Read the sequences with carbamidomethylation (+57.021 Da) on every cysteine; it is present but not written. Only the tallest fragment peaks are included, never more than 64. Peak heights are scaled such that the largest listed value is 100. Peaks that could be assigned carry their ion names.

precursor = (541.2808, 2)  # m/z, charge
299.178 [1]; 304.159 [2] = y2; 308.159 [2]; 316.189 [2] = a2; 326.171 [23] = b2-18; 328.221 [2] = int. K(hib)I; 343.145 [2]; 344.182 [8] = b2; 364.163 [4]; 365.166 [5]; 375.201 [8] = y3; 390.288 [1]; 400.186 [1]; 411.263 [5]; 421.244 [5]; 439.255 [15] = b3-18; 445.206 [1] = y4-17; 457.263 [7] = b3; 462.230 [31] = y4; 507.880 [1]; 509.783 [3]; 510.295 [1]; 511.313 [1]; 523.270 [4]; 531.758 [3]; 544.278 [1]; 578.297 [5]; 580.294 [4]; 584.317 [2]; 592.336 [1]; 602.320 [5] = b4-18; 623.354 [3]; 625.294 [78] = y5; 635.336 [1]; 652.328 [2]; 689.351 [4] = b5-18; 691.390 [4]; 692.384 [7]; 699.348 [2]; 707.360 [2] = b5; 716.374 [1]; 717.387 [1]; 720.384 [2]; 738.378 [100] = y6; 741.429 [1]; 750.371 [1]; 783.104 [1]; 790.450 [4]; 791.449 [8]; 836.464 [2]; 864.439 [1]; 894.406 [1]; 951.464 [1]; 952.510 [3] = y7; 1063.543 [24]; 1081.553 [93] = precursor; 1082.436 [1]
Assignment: EK(hib)IYSAER, 0.90
PTMs: hydroxyisobutyrylation on K2 | Molecular formula: C47H76N12O17 | Calculated mass: 1080.5451 Da | Precursor mass error: +1.8 ppm | Observed mass: 1080.547 Da | Stretches of unproven order: E7-R8

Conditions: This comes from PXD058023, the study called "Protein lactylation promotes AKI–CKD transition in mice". The sample was obtained from Mus musculus. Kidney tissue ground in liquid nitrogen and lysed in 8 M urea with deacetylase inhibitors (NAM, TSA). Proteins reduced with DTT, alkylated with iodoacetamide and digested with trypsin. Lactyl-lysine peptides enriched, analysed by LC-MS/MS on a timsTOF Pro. Sample conditions: material: kidney. Digestion was done with trypsin. Instrument of acquisition: timsTOF Pro. The peak lists were processed by MaxQuant, which moves fragments of known charge to their 1+ m/z.